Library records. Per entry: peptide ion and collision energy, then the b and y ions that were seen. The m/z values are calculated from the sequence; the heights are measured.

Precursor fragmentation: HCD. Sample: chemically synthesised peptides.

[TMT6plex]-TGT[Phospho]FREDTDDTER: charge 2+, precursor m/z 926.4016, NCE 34
175.1190	65	y1
304.1616	9	y2
331.2179	8	b1
388.2393	7	b2
405.2092	100	y3
520.2361	90	y4
642.2786	14	y10 2+
736.3108	53	y6
851.3377	10	y7
980.3803	11	y8
1116.4924	8	b7
1283.5498	12	y10
1332.5670	12	b9

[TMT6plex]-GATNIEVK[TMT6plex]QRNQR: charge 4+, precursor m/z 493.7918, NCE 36
175.1190	41	y1
303.1775	9	y2
351.1937	5	y5 2+
358.2288	27	b2
386.5737	100	y7 3+
417.2205	14	y3
429.5879	5	y8 3+
459.2765	36	b3
467.2818	14	y9 3+
505.2969	5	y10 3+
519.3156	9	b10 3+
538.9794	9	y11 3+
557.3298	9	b11 3+
562.6584	9	y12 3+
573.3194	95	b4
579.3569	14	y7 2+
600.0161	41	b12 3+
643.8782	23	y8 2+
686.4034	14	b5
700.4191	5	y9 2+
815.4460	18	b6

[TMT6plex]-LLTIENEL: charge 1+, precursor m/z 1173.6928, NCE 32
343.2543	63	b1
375.1874	4	y3
456.3383	71	b2
557.3860	100	b3
670.4701	49	b4
799.5127	59	b5
913.5556	28	b6
1042.5981	32	b7

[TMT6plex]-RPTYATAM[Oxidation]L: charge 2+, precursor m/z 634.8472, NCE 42
132.1019	14	y1
279.1373	18	y2
350.1744	2	y3
374.2212	11	b4 2+
386.2713	35	b1
409.7397	31	b5 2+
460.2636	100	b6 2+
495.7821	76	b7 2+
569.2999	5	b8 2+
584.3718	3	b3
747.4351	8	b4
818.4722	12	b5
919.5199	21	b6
990.5570	16	b7

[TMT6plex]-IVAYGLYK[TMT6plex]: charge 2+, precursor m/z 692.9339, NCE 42
343.2543	100	b1
376.2757	62	y1
442.3227	62	b2
513.3598	55	b3
539.3391	38	y2
652.4232	12	y3
676.4232	18	b4
709.4446	29	y4
733.4446	31	b5
846.5287	10	b6
872.5079	17	y5
943.5450	20	y6
1009.5920	4	b7
1042.6134	15	y7

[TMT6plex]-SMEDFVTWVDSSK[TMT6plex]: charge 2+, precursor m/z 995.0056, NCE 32
317.2022	18	b1
376.2757	27	y1
448.2427	9	b2
463.3078	18	y2
550.3398	100	y3
577.2853	18	b3
665.3668	36	y4
692.3123	100	b4
764.4351	27	y5
839.3807	36	b5
938.4491	55	b6
950.5145	27	y6
1039.4967	27	b7
1051.5621	55	y7
1150.6306	18	y8
1225.5760	9	b8
1297.6990	36	y9
1324.6445	9	b9
1412.7260	9	y10
1439.6714	27	b10

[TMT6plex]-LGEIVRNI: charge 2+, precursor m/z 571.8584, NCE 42
132.1019	6	y1
246.1448	8	y2
343.2543	46	b1
400.7349	4	y7 2+
402.2459	7	y3
449.2896	31	b6 2+
501.3144	28	y4
506.3111	7	b7 2+
529.3184	100	b3
614.3984	27	y5
642.4024	74	b4
741.4708	24	b5
800.4625	26	y7

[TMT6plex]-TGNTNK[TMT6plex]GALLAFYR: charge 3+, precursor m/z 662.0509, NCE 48
175.1190	100	y1
331.2179	20	b1
338.1823	15	y2
388.2393	13	b2
485.2507	11	y3
502.2823	23	b3
537.8190	9	b6 2+
556.2878	11	y4
566.3298	36	b7 2+
601.8483	61	b8 2+
603.3300	12	b4
658.3903	27	b9 2+
669.3719	9	y5
714.9324	8	b10 2+
717.3729	13	b5
782.4559	4	y6
910.5145	12	y8

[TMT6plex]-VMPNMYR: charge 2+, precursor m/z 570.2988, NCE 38
175.1190	100	y1
329.2386	68	b1
338.1823	13	y2
460.2791	82	b2
469.2228	11	y3
671.3748	73	b4
680.3185	38	y5
802.4153	27	b5
811.3589	32	y6
965.4786	12	b6

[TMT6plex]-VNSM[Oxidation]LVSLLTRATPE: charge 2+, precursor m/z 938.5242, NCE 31
148.0604	3	y1
245.1132	66	y2
329.2386	73	b1
346.1609	10	y3
443.2816	29	b2
530.3136	20	b3
573.2991	11	y5
674.3468	12	y6
677.3490	13	b4
730.4288	31	b11 2+
765.9474	15	b12 2+
787.4308	14	y7
790.4330	14	b5
816.4713	100	b13 2+
889.5015	25	b6
900.5149	13	y8
976.5335	10	b7
987.5469	35	y9
1086.6154	15	y10
1089.6176	8	b8
1199.6995	11	y11
1202.7017	7	b9
1303.7493	4	b10
1433.7668	4	y13
1547.8098	10	y14

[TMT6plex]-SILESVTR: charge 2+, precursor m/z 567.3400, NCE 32
175.1190	100	y1
276.1666	8	y2
317.2022	37	b1
430.2863	29	b2
462.2671	88	y4
543.3704	33	b3
591.3097	19	y5
672.4130	89	b4
704.3937	29	y6
759.4450	85	b5
817.4778	34	y7
858.5134	54	b6
959.5611	51	b7

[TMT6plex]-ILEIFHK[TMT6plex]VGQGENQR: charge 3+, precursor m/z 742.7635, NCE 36
175.1190	83	y1
303.1775	9	y2
343.2543	100	b1
417.2205	38	y3
456.3383	40	b2
491.7998	3	b6 2+
546.2631	5	y4
585.3809	89	b3
603.2845	20	y5
622.8491	43	y9 2+
670.4288	74	b7 2+
691.3785	52	y10 2+
698.4650	51	b4
719.9630	29	b8 2+
731.3431	9	y6
748.4737	9	b9 2+
764.9127	31	y11 2+
788.3646	82	y7
812.5030	14	b10 2+
821.4548	38	y12 2+
841.0137	6	b11 2+
845.5334	52	b5
885.9761	22	y13 2+
887.4330	75	y8
905.5350	23	b12 2+
942.5181	75	y14 2+
962.5565	12	b13 2+
982.5923	20	b6
1026.5857	51	b14 2+
1244.6909	22	y9
1381.7498	11	y10
1528.8182	9	y11

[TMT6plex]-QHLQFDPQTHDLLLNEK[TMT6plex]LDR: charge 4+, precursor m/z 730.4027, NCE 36
120.0811	11	imm(F)
175.1190	40	y1
248.1475	15	b2 2+
290.1459	3	y2
304.6895	11	b3 2+
358.2288	20	b1
368.7188	52	b4 2+
380.7476	5	y4 2+
403.2299	3	y3
442.2530	6	b5 2+
445.2689	2	y5 2+
495.2877	59	b2
499.7665	60	b6 2+
502.2903	5	y6 2+
526.2617	2	b11 3+
532.3087	13	y11 3+
558.8323	9	y7 2+
565.9912	6	y12 3+
608.3718	42	b3
612.3221	7	b8 2+
615.3744	14	y8 2+
641.0283	60	y14 3+
671.9164	39	y9 2+
679.3707	5	y15 3+
728.3934	3	y16 3+
729.4299	46	y10 2+
736.4304	19	b4
797.9594	42	y11 2+
839.4603	8	b17 3+
848.4832	61	y12 2+
883.4988	15	b5
912.5125	11	y13 2+
915.4973	8	b19 3+
961.0389	70	y14 2+
998.5257	100	b6
1003.5734	8	y6
1018.5523	15	y15 2+
1092.0865	8	y16 2+
1116.6575	9	y7
1212.6578	4	y18 2+
1229.7415	7	y8
1342.8256	6	y9
1457.8525	4	y10

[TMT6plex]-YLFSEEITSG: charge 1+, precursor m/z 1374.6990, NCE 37
393.2336	100	b1
506.3176	80	b2
653.3860	46	b3
740.4180	37	b4
869.4606	58	b5
998.5032	66	b6
1111.5873	8	b7
1212.6350	2	b8